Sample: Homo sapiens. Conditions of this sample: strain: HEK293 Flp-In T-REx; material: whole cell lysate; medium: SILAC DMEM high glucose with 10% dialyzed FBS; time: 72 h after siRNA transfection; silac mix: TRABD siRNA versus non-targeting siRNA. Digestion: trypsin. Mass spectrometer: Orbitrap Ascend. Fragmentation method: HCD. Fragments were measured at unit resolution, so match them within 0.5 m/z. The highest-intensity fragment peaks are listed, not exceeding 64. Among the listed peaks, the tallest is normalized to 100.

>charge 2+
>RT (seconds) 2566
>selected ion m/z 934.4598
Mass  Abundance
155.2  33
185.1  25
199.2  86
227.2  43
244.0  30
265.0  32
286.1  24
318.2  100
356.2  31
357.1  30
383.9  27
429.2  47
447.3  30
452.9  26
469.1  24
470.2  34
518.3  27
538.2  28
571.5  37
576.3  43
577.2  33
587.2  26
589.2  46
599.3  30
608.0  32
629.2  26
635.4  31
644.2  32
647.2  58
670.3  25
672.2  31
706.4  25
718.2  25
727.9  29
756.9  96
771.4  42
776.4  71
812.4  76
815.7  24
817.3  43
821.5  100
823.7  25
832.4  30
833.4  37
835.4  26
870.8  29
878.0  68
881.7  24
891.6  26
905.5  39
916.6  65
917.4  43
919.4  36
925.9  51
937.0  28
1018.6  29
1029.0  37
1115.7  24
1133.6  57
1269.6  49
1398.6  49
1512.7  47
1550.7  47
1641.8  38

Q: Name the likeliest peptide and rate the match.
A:
- ILENEK[+8.0142]DLEEAEEYK[+8.0142] (confidence 99%)

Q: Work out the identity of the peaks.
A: 155.2 y1, 199.2 a2, 227.2 b2, 318.2 y2, 356.2 b3, 447.3 y3, 470.2 b4, 576.3 y4, 599.3 b5, 629.2 y5-H2O, 635.4 y10^2+, 647.2 y5, 756.9 y12^2+, 776.4 y6, 821.5 y13^2+, 832.4 b7-H2O, 833.4 b7-NH3, 878.0 y14^2+, 905.5 y7, 1018.6 y8, 1133.6 y9, 1269.6 y10, 1398.6 y11, 1512.7 y12, 1550.7 b13, 1641.8 y13

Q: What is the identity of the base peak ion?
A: At m/z 821.5: y13^2+, corresponding to the last 13 residues (ENEKDLEEAEEYK), charge 2+.

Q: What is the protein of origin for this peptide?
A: Tubulin-specific chaperone A (TBCA, O75347), residues 81 to 95.

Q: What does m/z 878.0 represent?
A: m/z 878.0 is y14^2+: the last 14 residues (LENEKDLEEAEEYK), charge 2+.